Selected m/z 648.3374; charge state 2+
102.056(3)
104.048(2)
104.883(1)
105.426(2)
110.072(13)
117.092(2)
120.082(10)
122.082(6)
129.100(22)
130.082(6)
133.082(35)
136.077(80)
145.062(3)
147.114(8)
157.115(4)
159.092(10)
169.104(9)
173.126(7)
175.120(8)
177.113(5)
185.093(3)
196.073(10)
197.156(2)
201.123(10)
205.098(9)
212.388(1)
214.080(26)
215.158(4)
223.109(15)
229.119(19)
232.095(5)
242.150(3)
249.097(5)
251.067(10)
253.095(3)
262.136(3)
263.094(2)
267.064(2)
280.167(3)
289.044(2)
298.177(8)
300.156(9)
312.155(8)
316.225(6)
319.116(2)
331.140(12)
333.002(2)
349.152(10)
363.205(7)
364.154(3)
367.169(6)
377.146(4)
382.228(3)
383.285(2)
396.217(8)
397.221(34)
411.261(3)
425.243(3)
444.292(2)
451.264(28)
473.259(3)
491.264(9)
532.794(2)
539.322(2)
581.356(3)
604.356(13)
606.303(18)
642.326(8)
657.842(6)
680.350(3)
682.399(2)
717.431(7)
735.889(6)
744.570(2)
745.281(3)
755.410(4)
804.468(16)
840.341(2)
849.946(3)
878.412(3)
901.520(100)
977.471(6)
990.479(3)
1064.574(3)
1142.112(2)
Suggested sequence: GSSYPSLLQCLK
Certainty: very strong, 99%
PTMs: none
Precursor mass error: +0.9 ppm
Matched intensity: 46%
Bond coverage: 9 of 11
Protein's organism: Sus scrofa
Neutral mass: 1294.660 Da
Order not fixed by the main ion series: G1-S2, C10-L11
Annotated peaks:
136.077	immonium Y
145.062	b2+
147.114	y1+
185.093	internal-PS
201.123	internal-SL
214.080	b3-H2O+
232.095	b3+
242.150	internal-LQ
280.167	internal-PSL-H2O
298.177	internal-PSL
363.205	y3+
377.146	b4-H2O+
411.261	internal-PSLL
451.264	y8++
491.264	y4+
532.794	y9++
539.322	internal-PSLLQ
604.356	y5+
642.326	internal-PSLLQC
717.431	y6+
804.468	y7+
901.520	y8+
1064.574	y9+

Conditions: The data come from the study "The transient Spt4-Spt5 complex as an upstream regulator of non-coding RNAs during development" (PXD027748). Derived from Paramecium tetraurelia. The study examines the role of the Spt4-Spt5 elongation complex in germline non-coding transcription during meiosis in Paramecium tetraurelia. Cells expressing 3xFLAG-tagged Spt4mB or Spt5m, and control cells, were harvested at the start of the sexual cycle, and anti-FLAG pull-downs were analysed by mass spectrometry to identify interacting proteins. Experimental condition: material: whole-cell extract; time: beginning of sexual cycle (meiosis); medium: WGP medium, then starved; extract: anti-FLAG immunoprecipitate. Cleavage enzyme: trypsin. The experiment used Q Exactive as its mass spectrometer.